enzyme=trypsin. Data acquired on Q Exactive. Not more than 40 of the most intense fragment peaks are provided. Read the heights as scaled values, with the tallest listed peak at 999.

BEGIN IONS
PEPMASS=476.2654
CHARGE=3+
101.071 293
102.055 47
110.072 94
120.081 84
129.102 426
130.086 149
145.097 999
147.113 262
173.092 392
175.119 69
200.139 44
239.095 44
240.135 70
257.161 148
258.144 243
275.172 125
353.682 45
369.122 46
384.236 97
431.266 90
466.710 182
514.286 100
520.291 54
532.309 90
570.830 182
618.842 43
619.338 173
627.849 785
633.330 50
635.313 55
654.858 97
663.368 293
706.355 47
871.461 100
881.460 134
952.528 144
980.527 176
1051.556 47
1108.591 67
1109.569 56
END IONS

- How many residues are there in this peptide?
  Its length is 14 residues.

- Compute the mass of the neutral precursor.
  With 1.00728 as the proton mass, (m/z − 1.00728) × 3 = 1425.774 Da.

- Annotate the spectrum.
  147.113 [y1 +K] | 275.172 [y2 +Q] | 431.266 [y4 +GV] | 532.309 [y5 +T] | 871.461 [y9] | 514.286 [y10²⁺ +R] | 570.830 [y11²⁺ +L] | 627.849 [y12²⁺ +N] | 663.368 [y13²⁺ +A] | 173.092 [b2 +TA] | 129.102 [y1-H2O] | 130.086 [y1-NH3] | 257.161 [y2-H2O] | 258.144 [y2-NH3] | 618.842 [y12-H2O²⁺] | 619.338 [y12-NH3²⁺] | 654.858 [y13-NH3²⁺] | 145.097 [a2] | 384.236 [int. NLR] | 101.071 [imm Q]

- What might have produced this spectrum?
  TANLRPGNATGVQK [99%]

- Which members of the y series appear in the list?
  y1, y2, y4, y5, y9, y10, y11, y12 and y13.

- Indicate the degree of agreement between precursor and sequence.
  Since the calculated m/z is 476.2636, the error works out to +3.9 ppm.